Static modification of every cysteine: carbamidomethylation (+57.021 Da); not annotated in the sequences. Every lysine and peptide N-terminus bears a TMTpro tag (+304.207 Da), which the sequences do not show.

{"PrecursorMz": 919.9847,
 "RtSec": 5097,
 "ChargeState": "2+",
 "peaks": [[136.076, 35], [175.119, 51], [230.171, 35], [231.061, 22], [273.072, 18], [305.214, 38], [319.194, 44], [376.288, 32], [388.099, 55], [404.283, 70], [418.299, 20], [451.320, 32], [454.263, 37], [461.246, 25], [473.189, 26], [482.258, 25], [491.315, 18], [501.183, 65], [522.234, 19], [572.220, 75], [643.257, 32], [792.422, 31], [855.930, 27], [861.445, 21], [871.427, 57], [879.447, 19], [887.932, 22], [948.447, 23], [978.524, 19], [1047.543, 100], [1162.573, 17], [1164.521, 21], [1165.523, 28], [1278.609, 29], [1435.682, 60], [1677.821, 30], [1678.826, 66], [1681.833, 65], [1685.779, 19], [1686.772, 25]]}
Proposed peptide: VSWDSVLSAEQTGR
Conf.: confident
Modifications: only the fixed ones
Calculated mass: 1837.9495 Da
Precursor error: +2.9 ppm
Matched intensity: 34%
Bonds covered: 8 of 13
From protein: Nucleolar MIF4G domain-containing protein 1 (NOM1, Q5C9Z4)
Protein's organism: Homo sapiens
Precursor neutral mass: 1837.955 Da
Order taken from the database: L7-E10, Q11-G13
Peak labels: 175.119 (y1), 461.246 (y4), 861.445 (y8), 1047.543 (y10), 1162.573 (y11), 1435.682 (y13), 404.283 (b1), 491.315 (b2), 792.422 (b4), 879.447 (b5), 978.524 (b6), 376.288 (a1), 305.214 (cleaved tag)

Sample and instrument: Recorded for this sample: organism: Homo sapiens; influenza A virus; strain: A549; material: cells; fraction: F14. Peptides were produced with trypsin as the protease. For these spectra the fragmentation method was HCD.